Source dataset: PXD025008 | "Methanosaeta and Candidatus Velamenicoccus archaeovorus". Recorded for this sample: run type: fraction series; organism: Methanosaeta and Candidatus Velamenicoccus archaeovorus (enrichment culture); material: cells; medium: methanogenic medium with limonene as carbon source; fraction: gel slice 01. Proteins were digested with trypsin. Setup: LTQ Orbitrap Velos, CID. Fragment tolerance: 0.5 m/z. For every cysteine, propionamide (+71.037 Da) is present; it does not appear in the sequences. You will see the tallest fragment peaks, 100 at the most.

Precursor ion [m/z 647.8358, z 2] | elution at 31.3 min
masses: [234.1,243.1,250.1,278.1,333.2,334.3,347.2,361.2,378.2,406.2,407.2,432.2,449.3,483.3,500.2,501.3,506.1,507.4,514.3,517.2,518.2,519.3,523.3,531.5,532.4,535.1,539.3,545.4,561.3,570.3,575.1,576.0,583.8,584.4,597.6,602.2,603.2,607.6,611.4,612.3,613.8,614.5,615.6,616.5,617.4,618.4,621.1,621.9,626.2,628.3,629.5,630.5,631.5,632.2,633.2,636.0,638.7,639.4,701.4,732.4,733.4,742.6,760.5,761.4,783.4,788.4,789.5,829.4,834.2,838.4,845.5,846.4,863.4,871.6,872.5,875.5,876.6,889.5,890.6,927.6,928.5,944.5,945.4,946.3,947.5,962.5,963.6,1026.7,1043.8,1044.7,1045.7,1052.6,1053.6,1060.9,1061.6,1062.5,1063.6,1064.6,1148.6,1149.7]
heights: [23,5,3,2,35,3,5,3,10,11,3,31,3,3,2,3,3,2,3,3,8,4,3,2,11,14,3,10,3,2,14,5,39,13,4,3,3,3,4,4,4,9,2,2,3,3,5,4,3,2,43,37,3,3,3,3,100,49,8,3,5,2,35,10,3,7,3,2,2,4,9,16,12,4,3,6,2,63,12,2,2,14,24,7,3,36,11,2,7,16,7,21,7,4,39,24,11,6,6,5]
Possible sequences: {"GANYENTLVVSK": "very strong"}
PTMs: none | Precursor error: +0.4 ppm | Share of listed intensity explained: 60%
Fragment annotation: 234.1 y2+ | 243.1 b3+ | 333.2 y3+ | 378.2 a4+ | 406.2 b4+ | 407.2 b4+ 13C | 432.2 y4+ | 517.2 b5-H2O+ | 518.2 b5-NH3+ | 535.1 b5+ | 545.4 y5+ | 583.8 y10++ | 632.2 b6-NH3+ | 638.7 prec-H2O++ | 732.4 b7-H2O+ | 760.5 y7+ | 761.4 y7+ 13C | 846.4 b8-NH3+ | 863.4 b8+ | 889.5 y8+ | 890.6 y8+ 13C | 944.5 b9-H2O+ | 945.4 b9-NH3+ | 946.3 b9-NH3+ 13C | 962.5 b9+ | 963.6 b9+ 13C | 1052.6 y9+ | 1053.6 y9+ 13C | 1061.6 b10+ | 1062.5 b10+ 13C